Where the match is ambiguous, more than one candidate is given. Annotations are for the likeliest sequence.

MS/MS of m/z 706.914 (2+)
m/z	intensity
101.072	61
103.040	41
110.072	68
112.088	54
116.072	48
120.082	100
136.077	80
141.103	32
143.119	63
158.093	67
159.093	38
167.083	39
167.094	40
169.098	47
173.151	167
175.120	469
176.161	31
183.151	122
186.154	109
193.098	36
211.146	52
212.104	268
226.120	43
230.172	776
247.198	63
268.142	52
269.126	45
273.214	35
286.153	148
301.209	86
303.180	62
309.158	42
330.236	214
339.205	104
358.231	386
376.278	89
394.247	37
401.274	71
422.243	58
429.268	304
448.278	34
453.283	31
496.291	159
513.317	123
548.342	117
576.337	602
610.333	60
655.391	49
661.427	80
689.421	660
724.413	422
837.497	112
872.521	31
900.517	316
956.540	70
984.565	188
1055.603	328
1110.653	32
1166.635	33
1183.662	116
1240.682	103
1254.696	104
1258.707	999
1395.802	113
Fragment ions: 175.120 is y1 +R | 303.180 is y2 +Q | 513.317 is y4 +PI | 724.413 is y6 +PN | 837.497 is y7 +I | 984.565 is y8 +F | 1055.603 is y9 +A | 358.231 is b1 +(tmt)-Q | 429.268 is b2 +A | 576.337 is b3 +F | 689.421 is b4 +I | 900.517 is b6 +PN | 1110.653 is b8 +PI | 158.093 is y1-NH3 | 286.153 is y2-NH3 | 496.291 is y4-NH3 | 610.333 is y5-NH3 | 330.236 is a1 | 401.274 is a2 | 548.342 is a3 | 661.427 is a4 | 872.521 is a6 | 183.151 is internal-IP-CO | 211.146 is internal-IP | 212.104 is internal-PN | 309.158 is internal-PNP | 339.205 is internal-PIQ | 422.243 is internal-IPNP | 101.072 is imm. Q | 112.088 is imm. R-NH3 | 120.082 is imm. F | 230.172 is tag ion
ID: (tmt)-QAFIPNPIQR
How sure: 0.99
Lower-ranked matches: none close
Formula: C62[13C]4H106N17[15N]O16
Bond coverage: 7 of 9
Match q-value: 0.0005
From protein: DUF1254 domain-containing protein (H16_B1582, Q0K0V5)
Protein positions: 393-402
Taxon: Cupriavidus necator
Stretches of unproven order: P5-N6, P7-I8

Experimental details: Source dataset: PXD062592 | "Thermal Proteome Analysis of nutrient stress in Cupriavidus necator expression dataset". Sample origin: Cupriavidus necator H16. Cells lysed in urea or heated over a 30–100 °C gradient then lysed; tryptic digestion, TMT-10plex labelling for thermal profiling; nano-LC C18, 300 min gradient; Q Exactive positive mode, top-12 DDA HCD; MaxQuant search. Sample details: strain: H16; material: cells. The protease used was trypsin. Acquisition was done on Q Exactive. Peaks come from MaxQuant's processed lists, in which most multiply charged fragments are given as 1+.